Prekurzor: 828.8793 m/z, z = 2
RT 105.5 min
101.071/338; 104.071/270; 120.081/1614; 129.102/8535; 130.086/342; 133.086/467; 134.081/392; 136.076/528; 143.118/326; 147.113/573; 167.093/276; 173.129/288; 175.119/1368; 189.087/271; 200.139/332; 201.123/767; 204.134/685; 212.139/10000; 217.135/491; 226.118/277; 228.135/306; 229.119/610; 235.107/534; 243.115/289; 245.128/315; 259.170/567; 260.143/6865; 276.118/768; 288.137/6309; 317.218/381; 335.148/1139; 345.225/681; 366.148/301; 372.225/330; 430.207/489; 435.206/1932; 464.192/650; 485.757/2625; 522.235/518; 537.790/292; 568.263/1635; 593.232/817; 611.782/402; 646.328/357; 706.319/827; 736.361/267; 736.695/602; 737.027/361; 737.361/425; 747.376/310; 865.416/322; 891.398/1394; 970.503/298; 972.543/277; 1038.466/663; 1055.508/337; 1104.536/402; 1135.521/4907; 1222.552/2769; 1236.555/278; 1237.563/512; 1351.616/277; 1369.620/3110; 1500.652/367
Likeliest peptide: (+57.02)-VMFSPFGQIEEC(+57.02)R
Assignment confidence: likely
Measured neutral mass: 1655.744 Da
Annotated peaks: y1+ 175.119, y2+ 335.148, y3+ 464.192, y4+ 593.232, y5+ 706.319, y7+ 891.398, y8+ 1038.466, y9+ 1135.521, y9++ 568.263, y10+ 1222.552, y10++ 611.782, y11+ 1369.620, y12+ 1500.652, b2+ 288.137, b3+ 435.206, b4+ 522.235, y11-H2O+ 1351.616, a1+ 129.102, a2+ 260.143, PF-CO internal 217.135, FS internal 235.107, PF internal 245.128, MFS internal 366.148, PFGQ internal 430.207, Imm-Q 101.071, Imm-F 120.081

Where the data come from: The sample is from Homo sapiens. Recorded for this sample: material: CD4+ T helper cells (TH0 culture); treatment: UV crosslinking; extract: oligo-dT RNA interactome capture eluate, RNase treated. Digestion enzyme: trypsin. Peptides were fragmented with HCD and the spectra were recorded on Q Exactive HF.